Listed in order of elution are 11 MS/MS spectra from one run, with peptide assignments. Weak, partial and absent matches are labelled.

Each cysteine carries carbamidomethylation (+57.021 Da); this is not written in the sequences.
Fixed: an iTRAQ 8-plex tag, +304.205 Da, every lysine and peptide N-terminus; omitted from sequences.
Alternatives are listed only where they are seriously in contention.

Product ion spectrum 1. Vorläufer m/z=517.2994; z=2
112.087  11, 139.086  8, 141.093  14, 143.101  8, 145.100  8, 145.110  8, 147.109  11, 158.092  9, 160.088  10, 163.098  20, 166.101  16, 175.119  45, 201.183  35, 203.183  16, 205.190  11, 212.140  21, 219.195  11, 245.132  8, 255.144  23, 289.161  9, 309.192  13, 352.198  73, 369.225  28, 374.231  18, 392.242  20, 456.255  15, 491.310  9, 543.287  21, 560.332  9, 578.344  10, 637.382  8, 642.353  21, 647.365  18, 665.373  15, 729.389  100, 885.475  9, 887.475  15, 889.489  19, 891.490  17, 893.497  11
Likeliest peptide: SVSSPPR - moderate, 80%
Precursor neutral mass: 1032.584 Da
What each peak is:
112.087  11 [imm(R-NH3)], 139.086  8 [?], 141.093  14 [?], 143.101  8 [?], 145.100  8 [?], 145.110  8 [?], 147.109  11 [?], 158.092  9 [y1-NH3], 160.088  10 [?], 163.098  20 [?], 166.101  16 [?], 175.119  45 [y1], 201.183  35 [?], 203.183  16 [?], 205.190  11 [?], 212.140  21 [?], 219.195  11 [?], 245.132  8 [?], 255.144  23 [y2-NH3], 289.161  9 [?], 309.192  13 [?], 352.198  73 [y3-NH3], 369.225  28 [y3], 374.231  18 [?], 392.242  20 [b1], 456.255  15 [y4], 491.310  9 [b2], 543.287  21 [y5], 560.332  9 [b3-H2O], 578.344  10 [b3], 637.382  8 [a4], 642.353  21 [y6], 647.365  18 [b4-H2O], 665.373  15 [b4], 729.389  100 [?], 885.475  9 [?], 887.475  15 [?], 889.489  19 [?], 891.490  17 [?], 893.497  11 [?]

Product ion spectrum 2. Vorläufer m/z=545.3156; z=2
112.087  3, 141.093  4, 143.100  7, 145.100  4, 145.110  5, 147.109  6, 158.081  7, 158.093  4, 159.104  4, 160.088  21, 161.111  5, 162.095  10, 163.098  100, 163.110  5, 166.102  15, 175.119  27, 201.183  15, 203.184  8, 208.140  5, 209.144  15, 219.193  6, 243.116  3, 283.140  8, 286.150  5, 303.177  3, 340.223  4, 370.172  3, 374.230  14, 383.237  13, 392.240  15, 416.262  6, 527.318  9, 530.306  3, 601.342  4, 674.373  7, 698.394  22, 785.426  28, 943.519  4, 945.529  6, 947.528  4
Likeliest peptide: SPANIQR - very high, 98%
Modified residues: only the fixed ones | Theoretical neutral mass: 1088.6245 Da | Error: -7.2 ppm | Source protein: PNPLA domain-containing protein (MAE_28040, B0JJI4) | Precursor neutral mass: 1088.617 Da
What each peak is:
112.087  3 [imm(R-NH3)], 141.093  4 [?], 143.100  7 [?], 145.100  4 [?], 145.110  5 [?], 147.109  6 [?], 158.081  7 [?], 158.093  4 [y1-NH3], 159.104  4 [?], 160.088  21 [?], 161.111  5 [?], 162.095  10 [?], 163.098  100 [?], 163.110  5 [?], 166.102  15 [?], 175.119  27 [y1], 201.183  15 [?], 203.184  8 [?], 208.140  5 [?], 209.144  15 [?], 219.193  6 [?], 243.116  3 [?], 283.140  8 [PAN internal], 286.150  5 [y2-NH3], 303.177  3 [y2], 340.223  4 [?], 370.172  3 [?], 374.230  14 [?], 383.237  13 [?], 392.240  15 [b1], 416.262  6 [y3], 527.318  9 [?], 530.306  3 [y4], 601.342  4 [y5], 674.373  7 [b4], 698.394  22 [y6], 785.426  28 [?], 943.519  4 [?], 945.529  6 [?], 947.528  4 [?]

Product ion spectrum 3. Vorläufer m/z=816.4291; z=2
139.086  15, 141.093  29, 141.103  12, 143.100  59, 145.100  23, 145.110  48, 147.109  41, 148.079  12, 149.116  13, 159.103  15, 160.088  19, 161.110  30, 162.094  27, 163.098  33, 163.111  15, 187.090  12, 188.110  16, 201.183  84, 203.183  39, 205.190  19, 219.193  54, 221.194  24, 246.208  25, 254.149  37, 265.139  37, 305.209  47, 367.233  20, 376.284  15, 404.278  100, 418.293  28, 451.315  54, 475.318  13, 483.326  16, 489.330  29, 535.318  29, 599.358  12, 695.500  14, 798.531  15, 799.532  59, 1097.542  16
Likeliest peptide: VM(ox)PM(ox)DEAAK - low, 50%; VMP(ox)M(ox)DEAAK - low, 40%
Positional isomers that this scan does not fully resolve.
Source protein: Adenosylhomocysteinase (ahcY, B0JWW0) | Precursor neutral mass: 1630.844 Da
What each peak is (first sequence):
139.086  15 [?], 141.093  29 [?], 141.103  12 [?], 143.100  59 [?], 145.100  23 [?], 145.110  48 [?], 147.109  41 [?], 148.079  12 [?], 149.116  13 [?], 159.103  15 [?], 160.088  19 [?], 161.110  30 [?], 162.094  27 [?], 163.098  33 [?], 163.111  15 [?], 187.090  12 [?], 188.110  16 [?], 201.183  84 [?], 203.183  39 [?], 205.190  19 [?], 219.193  54 [?], 221.194  24 [?], 246.208  25 [?], 254.149  37 [?], 265.139  37 [?], 305.209  47 [?], 367.233  20 [?], 376.284  15 [a1], 404.278  100 [b1], 418.293  28 [?], 451.315  54 [y1], 475.318  13 [?], 483.326  16 [?], 489.330  29 [?], 535.318  29 [?], 599.358  12 [?], 695.500  14 [?], 798.531  15 [?], 799.532  59 [?], 1097.542  16 [?]

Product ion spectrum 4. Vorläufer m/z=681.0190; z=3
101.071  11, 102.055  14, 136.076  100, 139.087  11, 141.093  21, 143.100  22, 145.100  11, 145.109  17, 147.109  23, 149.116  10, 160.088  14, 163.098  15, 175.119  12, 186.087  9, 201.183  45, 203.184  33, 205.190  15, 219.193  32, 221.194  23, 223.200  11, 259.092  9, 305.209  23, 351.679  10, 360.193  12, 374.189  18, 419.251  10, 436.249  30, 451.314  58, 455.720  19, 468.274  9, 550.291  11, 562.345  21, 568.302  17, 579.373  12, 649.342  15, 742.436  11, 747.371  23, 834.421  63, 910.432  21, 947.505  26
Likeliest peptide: MNTNYLEEYQK - very high, 98%
Modified residues: only the fixed ones | Theoretical neutral mass: 2040.0448 Da | Error: -4.7 ppm | Source protein: Thylakoid-associated protein (MAE_21600, B0JFX7) | Precursor neutral mass: 2040.035 Da
What each peak is:
101.071  11 [imm(Q)], 102.055  14 [imm(E)], 136.076  100 [imm(Y)], 139.087  11 [?], 141.093  21 [?], 143.100  22 [?], 145.100  11 [?], 145.109  17 [?], 147.109  23 [?], 149.116  10 [?], 160.088  14 [?], 163.098  15 [?], 175.119  12 [?], 186.087  9 [?], 201.183  45 [?], 203.184  33 [?], 205.190  15 [?], 219.193  32 [?], 221.194  23 [?], 223.200  11 [?], 259.092  9 [?], 305.209  23 [whole tag], 351.679  10 [?], 360.193  12 [?], 374.189  18 [?], 419.251  10 [?], 436.249  30 [b1], 451.314  58 [y1], 455.720  19 [?], 468.274  9 [?], 550.291  11 [b2], 562.345  21 [y2-NH3], 568.302  17 [?], 579.373  12 [y2], 649.342  15 [?], 742.436  11 [y3], 747.371  23 [b4-H2O], 834.421  63 [?], 910.432  21 [b5-H2O], 947.505  26 [?]

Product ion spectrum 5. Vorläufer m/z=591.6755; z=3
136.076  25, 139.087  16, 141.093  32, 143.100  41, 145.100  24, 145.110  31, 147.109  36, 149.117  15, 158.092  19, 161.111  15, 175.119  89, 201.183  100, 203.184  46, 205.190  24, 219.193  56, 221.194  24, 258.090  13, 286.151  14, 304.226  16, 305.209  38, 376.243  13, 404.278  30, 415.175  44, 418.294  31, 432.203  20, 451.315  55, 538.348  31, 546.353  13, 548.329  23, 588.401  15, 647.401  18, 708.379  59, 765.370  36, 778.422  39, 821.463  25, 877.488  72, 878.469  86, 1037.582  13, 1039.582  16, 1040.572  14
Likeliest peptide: STTNIISDVSK - high, 90%
Modified residues: only the fixed ones | Theoretical neutral mass: 1772.0141 Da | Error: -5.3 ppm | Source protein: ABC-transporter ATP-binding protein (mcnF, B0JJX4) | Precursor neutral mass: 1772.005 Da
What each peak is:
136.076  25 [?], 139.087  16 [?], 141.093  32 [?], 143.100  41 [?], 145.100  24 [?], 145.110  31 [?], 147.109  36 [?], 149.117  15 [?], 158.092  19 [?], 161.111  15 [?], 175.119  89 [?], 201.183  100 [?], 203.184  46 [?], 205.190  24 [?], 219.193  56 [?], 221.194  24 [?], 258.090  13 [?], 286.151  14 [?], 304.226  16 [?], 305.209  38 [?], 376.243  13 [?], 404.278  30 [?], 415.175  44 [?], 418.294  31 [?], 432.203  20 [?], 451.315  55 [y1], 538.348  31 [y2], 546.353  13 [?], 548.329  23 [?], 588.401  15 [?], 647.401  18 [?], 708.379  59 [b4], 765.370  36 [?], 778.422  39 [?], 821.463  25 [b5], 877.488  72 [?], 878.469  86 [?], 1037.582  13 [?], 1039.582  16 [?], 1040.572  14 [?]

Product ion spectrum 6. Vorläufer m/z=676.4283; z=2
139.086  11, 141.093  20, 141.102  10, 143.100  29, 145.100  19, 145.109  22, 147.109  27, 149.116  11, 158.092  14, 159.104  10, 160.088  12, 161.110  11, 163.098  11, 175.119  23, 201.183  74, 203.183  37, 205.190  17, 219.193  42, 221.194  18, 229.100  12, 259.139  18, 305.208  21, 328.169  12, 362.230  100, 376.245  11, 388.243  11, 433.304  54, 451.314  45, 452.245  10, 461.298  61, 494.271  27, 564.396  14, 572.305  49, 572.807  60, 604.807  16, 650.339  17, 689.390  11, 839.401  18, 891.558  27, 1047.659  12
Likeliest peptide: GVPMVLK - moderate, 80%
Precursor neutral mass: 1350.842 Da
What each peak is:
139.086  11 [?], 141.093  20 [?], 141.102  10 [?], 143.100  29 [?], 145.100  19 [?], 145.109  22 [?], 147.109  27 [?], 149.116  11 [?], 158.092  14 [?], 159.104  10 [?], 160.088  12 [?], 161.110  11 [?], 163.098  11 [?], 175.119  23 [?], 201.183  74 [?], 203.183  37 [?], 205.190  17 [?], 219.193  42 [?], 221.194  18 [?], 229.100  12 [?], 259.139  18 [?], 305.208  21 [whole tag], 328.169  12 [VPM internal], 362.230  100 [b1], 376.245  11 [?], 388.243  11 [?], 433.304  54 [a2], 451.314  45 [y1], 452.245  10 [?], 461.298  61 [b2], 494.271  27 [?], 564.396  14 [y2], 572.305  49 [?], 572.807  60 [?], 604.807  16 [?], 650.339  17 [?], 689.390  11 [b4], 839.401  18 [?], 891.558  27 [y5], 1047.659  12 [?]

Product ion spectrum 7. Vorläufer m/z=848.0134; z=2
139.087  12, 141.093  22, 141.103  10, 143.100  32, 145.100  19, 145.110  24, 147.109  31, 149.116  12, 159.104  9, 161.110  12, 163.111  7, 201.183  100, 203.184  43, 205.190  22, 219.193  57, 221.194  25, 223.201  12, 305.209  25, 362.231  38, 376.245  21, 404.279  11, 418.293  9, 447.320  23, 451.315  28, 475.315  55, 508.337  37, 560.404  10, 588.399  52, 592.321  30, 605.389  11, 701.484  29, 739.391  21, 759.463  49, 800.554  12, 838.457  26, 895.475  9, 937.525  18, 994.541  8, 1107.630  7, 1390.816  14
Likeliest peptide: GLIIVNTGDGK - very high, 99%
Modified residues: only the fixed ones | Theoretical neutral mass: 1694.0188 Da | Error: -3.9 ppm | Source protein: Cob(I)alamin adenosyltransferase (cobO, B0JWG6) | Precursor neutral mass: 1694.012 Da
What each peak is:
139.087  12 [?], 141.093  22 [?], 141.103  10 [?], 143.100  32 [?], 145.100  19 [?], 145.110  24 [?], 147.109  31 [?], 149.116  12 [?], 159.104  9 [?], 161.110  12 [?], 163.111  7 [?], 201.183  100 [?], 203.184  43 [?], 205.190  22 [?], 219.193  57 [?], 221.194  25 [?], 223.201  12 [?], 305.209  25 [whole tag], 362.231  38 [b1], 376.245  21 [?], 404.279  11 [?], 418.293  9 [?], 447.320  23 [a2], 451.315  28 [y1], 475.315  55 [b2], 508.337  37 [y2], 560.404  10 [a3], 588.399  52 [b3], 592.321  30 [?], 605.389  11 [?], 701.484  29 [b4], 739.391  21 [?], 759.463  49 [?], 800.554  12 [b5], 838.457  26 [?], 895.475  9 [y6], 937.525  18 [?], 994.541  8 [y7], 1107.630  7 [y8], 1390.816  14 [?]

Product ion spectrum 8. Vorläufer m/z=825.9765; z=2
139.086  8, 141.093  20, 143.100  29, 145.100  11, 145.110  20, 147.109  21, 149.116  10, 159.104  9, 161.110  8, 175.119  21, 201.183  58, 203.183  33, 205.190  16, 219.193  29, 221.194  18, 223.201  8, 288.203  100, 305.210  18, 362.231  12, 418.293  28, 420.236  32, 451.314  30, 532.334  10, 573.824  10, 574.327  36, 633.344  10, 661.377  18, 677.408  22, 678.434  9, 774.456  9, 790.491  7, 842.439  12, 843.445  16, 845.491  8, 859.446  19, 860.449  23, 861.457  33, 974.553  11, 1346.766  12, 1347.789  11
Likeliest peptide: DVNLDIPEK - moderate, 80%
Precursor neutral mass: 1649.938 Da
What each peak is:
139.086  8 [?], 141.093  20 [?], 143.100  29 [?], 145.100  11 [?], 145.110  20 [?], 147.109  21 [?], 149.116  10 [?], 159.104  9 [?], 161.110  8 [?], 175.119  21 [?], 201.183  58 [?], 203.183  33 [?], 205.190  16 [?], 219.193  29 [?], 221.194  18 [?], 223.201  8 [?], 288.203  100 [?], 305.210  18 [whole tag], 362.231  12 [?], 418.293  28 [?], 420.236  32 [b1], 451.314  30 [y1], 532.334  10 [?], 573.824  10 [?], 574.327  36 [?], 633.344  10 [b3], 661.377  18 [?], 677.408  22 [y3], 678.434  9 [?], 774.456  9 [?], 790.491  7 [y4], 842.439  12 [?], 843.445  16 [b5-H2O], 845.491  8 [?], 859.446  19 [?], 860.449  23 [?], 861.457  33 [b5], 974.553  11 [?], 1346.766  12 [?], 1347.789  11 [?]

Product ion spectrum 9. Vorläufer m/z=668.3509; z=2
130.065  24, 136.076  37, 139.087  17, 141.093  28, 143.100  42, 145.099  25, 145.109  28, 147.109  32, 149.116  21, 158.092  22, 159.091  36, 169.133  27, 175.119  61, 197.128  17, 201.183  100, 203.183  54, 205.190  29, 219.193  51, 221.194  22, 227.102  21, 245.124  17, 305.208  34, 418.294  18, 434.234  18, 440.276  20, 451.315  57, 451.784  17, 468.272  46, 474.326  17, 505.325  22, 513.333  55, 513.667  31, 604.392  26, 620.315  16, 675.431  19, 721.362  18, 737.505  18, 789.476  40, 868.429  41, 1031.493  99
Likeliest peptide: YFTWTASR - high, 90%
Modified residues: only the fixed ones | Theoretical neutral mass: 1334.6926 Da | Error: -4.0 ppm | Source protein: NADH-dependent glutamate synthase large subunit (gltB, B0JQB9) | Precursor neutral mass: 1334.687 Da
What each peak is:
130.065  24 [?], 136.076  37 [imm(Y)], 139.087  17 [?], 141.093  28 [?], 143.100  42 [?], 145.099  25 [?], 145.109  28 [?], 147.109  32 [?], 149.116  21 [?], 158.092  22 [y1-NH3], 159.091  36 [imm(W)], 169.133  27 [?], 175.119  61 [y1], 197.128  17 [?], 201.183  100 [?], 203.183  54 [?], 205.190  29 [?], 219.193  51 [?], 221.194  22 [?], 227.102  21 [?], 245.124  17 [y2-NH3], 305.208  34 [?], 418.294  18 [?], 434.234  18 [y4], 440.276  20 [a1], 451.315  57 [?], 451.784  17 [?], 468.272  46 [b1], 474.326  17 [?], 505.325  22 [?], 513.333  55 [?], 513.667  31 [?], 604.392  26 [?], 620.315  16 [y5], 675.431  19 [?], 721.362  18 [y6], 737.505  18 [?], 789.476  40 [?], 868.429  41 [y7], 1031.493  99 [?]

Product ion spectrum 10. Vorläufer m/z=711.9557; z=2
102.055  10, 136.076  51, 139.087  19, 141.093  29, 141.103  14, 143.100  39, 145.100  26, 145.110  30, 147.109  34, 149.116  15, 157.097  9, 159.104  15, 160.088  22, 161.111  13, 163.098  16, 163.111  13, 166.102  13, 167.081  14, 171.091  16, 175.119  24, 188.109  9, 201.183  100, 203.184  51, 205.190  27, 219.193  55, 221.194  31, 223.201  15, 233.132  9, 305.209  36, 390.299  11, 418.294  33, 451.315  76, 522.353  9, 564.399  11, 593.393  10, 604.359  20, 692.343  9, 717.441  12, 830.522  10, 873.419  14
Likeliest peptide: IGEILAAK - very high, 99%
Modified residues: only the fixed ones | Theoretical neutral mass: 1421.9067 Da | Error: -6.9 ppm | Source protein: Uncharacterized protein (MAE_47310, B0JUV5) | Precursor neutral mass: 1421.897 Da
What each peak is:
102.055  10 [imm(E)], 136.076  51 [?], 139.087  19 [?], 141.093  29 [?], 141.103  14 [?], 143.100  39 [?], 145.100  26 [?], 145.110  30 [?], 147.109  34 [?], 149.116  15 [?], 157.097  9 [?], 159.104  15 [?], 160.088  22 [?], 161.111  13 [?], 163.098  16 [?], 163.111  13 [?], 166.102  13 [?], 167.081  14 [?], 171.091  16 [?], 175.119  24 [?], 188.109  9 [?], 201.183  100 [?], 203.184  51 [?], 205.190  27 [?], 219.193  55 [?], 221.194  31 [?], 223.201  15 [?], 233.132  9 [?], 305.209  36 [whole tag], 390.299  11 [a1], 418.294  33 [b1], 451.315  76 [y1], 522.353  9 [y2], 564.399  11 [?], 593.393  10 [y3], 604.359  20 [b3], 692.343  9 [?], 717.441  12 [b4], 830.522  10 [b5], 873.419  14 [?]

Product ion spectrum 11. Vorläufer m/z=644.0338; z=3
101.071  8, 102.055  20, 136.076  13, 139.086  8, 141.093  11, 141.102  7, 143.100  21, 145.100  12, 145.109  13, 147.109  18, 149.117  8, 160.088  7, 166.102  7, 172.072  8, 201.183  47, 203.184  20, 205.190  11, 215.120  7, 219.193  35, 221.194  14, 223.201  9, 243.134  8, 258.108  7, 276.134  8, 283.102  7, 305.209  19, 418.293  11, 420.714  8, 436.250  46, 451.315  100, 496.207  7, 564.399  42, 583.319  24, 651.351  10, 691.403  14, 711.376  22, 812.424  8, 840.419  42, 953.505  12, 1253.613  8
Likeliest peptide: MFQELEGNLIK - very high, 99%
Modified residues: only the fixed ones | Theoretical neutral mass: 1929.0855 Da | Error: -3.1 ppm | Source protein: heme oxygenase (biliverdin-producing) (ho1, B0JUC7) | Precursor neutral mass: 1929.080 Da
What each peak is:
101.071  8 [imm(Q)], 102.055  20 [imm(E)], 136.076  13 [?], 139.086  8 [?], 141.093  11 [?], 141.102  7 [?], 143.100  21 [?], 145.100  12 [?], 145.109  13 [?], 147.109  18 [?], 149.117  8 [?], 160.088  7 [?], 166.102  7 [?], 172.072  8 [GN internal], 201.183  47 [?], 203.184  20 [?], 205.190  11 [?], 215.120  7 [?], 219.193  35 [?], 221.194  14 [?], 223.201  9 [?], 243.134  8 [EL internal], 258.108  7 [QE internal], 276.134  8 [FQ internal], 283.102  7 [?], 305.209  19 [whole tag], 418.293  11 [?], 420.714  8 [?], 436.250  46 [b1], 451.315  100 [y1], 496.207  7 [?], 564.399  42 [y2], 583.319  24 [b2], 651.351  10 [?], 691.403  14 [?], 711.376  22 [b3], 812.424  8 [a4], 840.419  42 [b4], 953.505  12 [b5], 1253.613  8 [b8]

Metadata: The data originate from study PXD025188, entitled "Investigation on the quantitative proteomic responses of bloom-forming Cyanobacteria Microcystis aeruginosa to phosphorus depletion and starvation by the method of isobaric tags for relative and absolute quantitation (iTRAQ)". Organism(s): Microcystis aeruginosa. The study asks how phosphorus limitation changes the proteome of the bloom-forming cyanobacterium Microcystis aeruginosa FACHB-905 and its microcystin production. Cultures were grown for 7 days at 5.4, 0.054 or 0 mg/L phosphorus, and biological replicates were combined in one 8-plex iTRAQ experiment. The runs are the 15 SCX fractions of that single labelled mixture. Sample details: strain: FACHB-905; material: cells; medium: BG-11 with varied phosphorus; time: 7 days; mixed conditions: phosphorus 5.4 mg/L (2 replicates), 0.054 mg/L (3 replicates), 0 mg/L (3 replicates); fraction: SCX fraction 6. Protease for the digest: trypsin. Instrument: Q Exactive HF (fragmentation by HCD).